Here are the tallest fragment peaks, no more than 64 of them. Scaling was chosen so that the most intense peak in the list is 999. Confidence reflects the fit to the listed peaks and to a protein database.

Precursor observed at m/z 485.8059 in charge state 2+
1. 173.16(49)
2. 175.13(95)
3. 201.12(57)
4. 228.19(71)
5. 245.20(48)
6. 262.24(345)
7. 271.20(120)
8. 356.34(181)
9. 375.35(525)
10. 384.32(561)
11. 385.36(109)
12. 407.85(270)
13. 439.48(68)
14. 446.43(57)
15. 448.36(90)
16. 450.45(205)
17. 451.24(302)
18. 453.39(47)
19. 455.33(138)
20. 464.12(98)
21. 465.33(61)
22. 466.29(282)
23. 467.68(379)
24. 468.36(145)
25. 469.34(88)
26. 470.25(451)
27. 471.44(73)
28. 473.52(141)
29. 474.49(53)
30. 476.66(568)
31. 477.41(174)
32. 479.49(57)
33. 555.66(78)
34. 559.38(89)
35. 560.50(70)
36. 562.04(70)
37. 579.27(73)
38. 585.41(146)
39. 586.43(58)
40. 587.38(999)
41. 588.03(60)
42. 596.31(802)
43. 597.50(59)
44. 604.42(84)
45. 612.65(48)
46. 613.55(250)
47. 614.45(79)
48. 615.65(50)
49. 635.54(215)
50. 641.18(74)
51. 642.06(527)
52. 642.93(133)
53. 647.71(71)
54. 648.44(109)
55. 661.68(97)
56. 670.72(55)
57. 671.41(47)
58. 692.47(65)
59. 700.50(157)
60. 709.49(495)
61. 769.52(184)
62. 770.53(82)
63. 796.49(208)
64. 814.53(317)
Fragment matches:
* 175.13 = y1
* 262.24 = y2
* 375.35 = y3
* 587.38 = y5
* 700.50 = y6
* 814.53 = y7
* 407.85 = y7^2
* 271.20 = b3
* 384.32 = b4
* 596.31 = b6
* 709.49 = b7
* 796.49 = b8
* 245.20 = y2-NH3
* 466.29 = b5-NH3
* 692.47 = b7-NH3
* 455.33 = a5
* 476.66 = prec-H2O^2
* 385.36 = b4 M+1
* 597.50 = b6 M+1
Ranking:
- GVNIVLISR, probability 0.99
Calculated monoisotopic mass: 969.5971 Da
Cleavages seen: 6 of 8

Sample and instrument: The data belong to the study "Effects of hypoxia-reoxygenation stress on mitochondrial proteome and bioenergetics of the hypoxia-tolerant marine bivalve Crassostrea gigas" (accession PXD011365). Sample species: Magallana gigas. Experimental condition: material: gill mitochondria; extract: phosphoprotein-enriched mitochondrial proteins. The protease here was trypsin. Fragment m/z values are accurate only to about 0.5.